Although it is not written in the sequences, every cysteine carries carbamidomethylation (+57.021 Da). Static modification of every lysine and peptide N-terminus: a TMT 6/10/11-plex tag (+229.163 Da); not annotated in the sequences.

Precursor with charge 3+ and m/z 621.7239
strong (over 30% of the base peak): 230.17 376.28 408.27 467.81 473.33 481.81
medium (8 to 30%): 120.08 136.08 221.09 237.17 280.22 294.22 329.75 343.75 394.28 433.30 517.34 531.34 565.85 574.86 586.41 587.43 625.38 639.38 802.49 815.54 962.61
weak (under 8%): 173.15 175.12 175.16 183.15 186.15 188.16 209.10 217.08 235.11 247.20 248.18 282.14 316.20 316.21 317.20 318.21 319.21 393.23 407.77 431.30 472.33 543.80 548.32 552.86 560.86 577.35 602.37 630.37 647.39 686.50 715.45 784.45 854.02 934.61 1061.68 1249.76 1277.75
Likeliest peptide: KVEFVSELPK (99%)
Monoisotopic mass: 1862.1486 Da
Bonds covered: 9 of 9
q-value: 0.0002
Residues the ladder does not order: none
Annotation: 120.08 is imm F; 217.08 is internal SE; 230.17 is whole tag; 237.17 is y2^2+; 294.22 is b1^2+; 343.75 is b2^2+; 376.28 is y1; 393.23 is y5-17^2+; 408.27 is b3^2+; 473.33 is y2; 481.81 is b4^2+; 531.34 is b5^2+; 565.85 is b6-18^2+; 574.86 is b6^2+; 586.41 is y3; 587.43 is b1; 630.37 is b7-18^2+; 639.38 is b7^2+; 686.50 is b2; 715.45 is y4; 802.49 is y5; 815.54 is b3; 934.61 is a4; 962.61 is b4; 1061.68 is b5; 1249.76 is a7; 1277.75 is b7

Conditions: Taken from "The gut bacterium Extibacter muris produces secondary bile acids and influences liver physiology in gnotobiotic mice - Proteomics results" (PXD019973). The origin of the sample is Mus musculus. The sample: material: liver. Digest: trypsin. Mass spectrometer used: Q Exactive HF.